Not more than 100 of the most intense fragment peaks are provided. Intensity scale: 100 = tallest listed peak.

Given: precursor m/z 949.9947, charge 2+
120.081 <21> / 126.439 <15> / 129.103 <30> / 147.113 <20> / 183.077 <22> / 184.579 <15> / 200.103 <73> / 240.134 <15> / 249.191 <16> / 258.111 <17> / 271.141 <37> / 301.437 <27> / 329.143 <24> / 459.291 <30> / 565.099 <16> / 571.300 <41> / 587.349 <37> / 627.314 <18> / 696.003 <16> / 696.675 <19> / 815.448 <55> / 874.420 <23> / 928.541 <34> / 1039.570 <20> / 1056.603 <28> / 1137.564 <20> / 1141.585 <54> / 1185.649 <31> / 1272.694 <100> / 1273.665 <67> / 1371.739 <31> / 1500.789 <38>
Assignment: AQAQEVSEQLEVQAGALK, 99%
Mods: none | Molecular formula: C80H135N23O30 | Theoretical neutral mass: 1897.9745 Da | Precursor error: +0.2 ppm | Intensity explained: 64% | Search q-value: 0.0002 | Species: Danio rerio | Measured neutral mass: 1897.975 Da
Fragment annotation:
129.103 → y1-18
147.113 → y1
183.077 → b2-17
200.103 → b2
258.111 → int QE
271.141 → b3
329.143 → int AQE
459.291 → y5
587.349 → y6
627.314 → b6
815.448 → y8
928.541 → y9
1039.570 → y10-17
1056.603 → y10
1185.649 → y11
1272.694 → y12
1371.739 → y13
1500.789 → y14

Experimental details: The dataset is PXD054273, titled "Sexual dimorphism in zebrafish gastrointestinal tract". organism=Danio rerio. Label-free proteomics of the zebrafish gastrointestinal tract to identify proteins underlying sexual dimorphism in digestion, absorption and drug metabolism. Experimental condition: material: gastrointestinal tract. Enzyme used for proteolysis: trypsin. Fragmentation was carried out by HCD, with Q Exactive HF as the instrument.